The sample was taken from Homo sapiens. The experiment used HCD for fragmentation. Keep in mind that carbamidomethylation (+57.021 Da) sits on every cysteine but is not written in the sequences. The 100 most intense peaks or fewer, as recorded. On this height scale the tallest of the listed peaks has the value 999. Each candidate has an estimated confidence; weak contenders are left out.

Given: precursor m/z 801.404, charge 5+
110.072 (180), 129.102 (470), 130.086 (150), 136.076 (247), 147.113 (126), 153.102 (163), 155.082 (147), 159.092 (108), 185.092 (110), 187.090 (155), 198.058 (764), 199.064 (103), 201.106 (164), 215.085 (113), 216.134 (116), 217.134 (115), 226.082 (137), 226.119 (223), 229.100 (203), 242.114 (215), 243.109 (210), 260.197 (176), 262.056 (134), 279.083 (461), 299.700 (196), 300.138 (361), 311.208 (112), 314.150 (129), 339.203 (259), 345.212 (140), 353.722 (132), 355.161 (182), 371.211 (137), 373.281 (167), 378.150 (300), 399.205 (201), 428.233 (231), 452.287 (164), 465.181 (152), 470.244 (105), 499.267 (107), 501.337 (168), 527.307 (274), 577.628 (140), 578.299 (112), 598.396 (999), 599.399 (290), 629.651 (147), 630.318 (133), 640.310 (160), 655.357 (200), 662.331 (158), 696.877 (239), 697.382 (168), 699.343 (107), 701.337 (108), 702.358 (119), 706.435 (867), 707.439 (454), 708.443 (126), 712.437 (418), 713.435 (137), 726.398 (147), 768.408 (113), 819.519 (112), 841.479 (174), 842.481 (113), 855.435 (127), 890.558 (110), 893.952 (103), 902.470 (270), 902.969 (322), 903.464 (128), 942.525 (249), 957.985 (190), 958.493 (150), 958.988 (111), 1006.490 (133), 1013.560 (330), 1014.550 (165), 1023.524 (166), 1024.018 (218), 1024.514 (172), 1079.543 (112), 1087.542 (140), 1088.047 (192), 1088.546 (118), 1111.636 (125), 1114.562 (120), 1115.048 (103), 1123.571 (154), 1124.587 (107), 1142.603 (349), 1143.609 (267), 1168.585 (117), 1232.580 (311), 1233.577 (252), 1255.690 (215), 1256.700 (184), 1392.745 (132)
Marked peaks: 110.072: imm(H); 129.102: y1-H2O; 130.086: y1-NH3; 136.076: imm(Y); 147.113: y1; 155.082: int PG; 159.092: imm(W); 201.106: int PM-CO; 215.085: b2-CH4SO; 216.134: int SK; 226.119: int PGA; 229.100: int PM; 243.109: int NQ; 260.197: y2; 279.083: b2; 299.700: y6^2; 300.138: int PMA; 339.203: int PGAL; 355.161: int PEQ; 373.281: y3; 378.150: b3; 399.205: int PMAV; 428.233: int KPMA; 452.287: int PGALI; 465.181: b4; 470.244: int PMAVA; 499.267: int TFHL; 501.337: y5; 598.396: y6; 599.399: y6+i; 629.651: b17^3; 640.310: int PEQWV; 696.877: y13^2; 697.382: y13^2+i; 712.437: y7; 713.435: y7+i; 768.408: int PEQWVK; 841.479: y8; 842.481: y8+i; 893.952: y16-NH3^2; 902.470: y16^2; 902.969: y16^2+i; 903.464: y16^2+2i; 942.525: y9; 957.985: y17-NH3^2; 958.493: y17-NH3^2+i; 958.988: y17-NH3^2+2i; 1013.560: y10; 1023.524: y18^2; 1024.018: y18^2+i; 1024.514: y18^2+2i; 1087.542: y20^2; 1088.047: y20^2+i; 1088.546: y20^2+2i; 1114.562: y21-NH3^2; 1142.603: y11; 1143.609: y11+i; 1168.585: b10-CH4SO; 1232.580: b10; 1233.577: b10+i; 1255.690: y12; 1256.700: y12+i; 1392.745: y13
Possible identities:
#1 MM(+15.99)VSKPEQWVKPMAVAGANQYTFHLEATENPGALIK (60%)
#2 M(+15.99)MVSKPEQWVKPMAVAGANQYTFHLEATENPGALIK (35%)
These differ only in where the modification sits.
Protein match: Ribulose-phosphate 3-epimerase (RPE, Q96AT9) | Species: Homo sapiens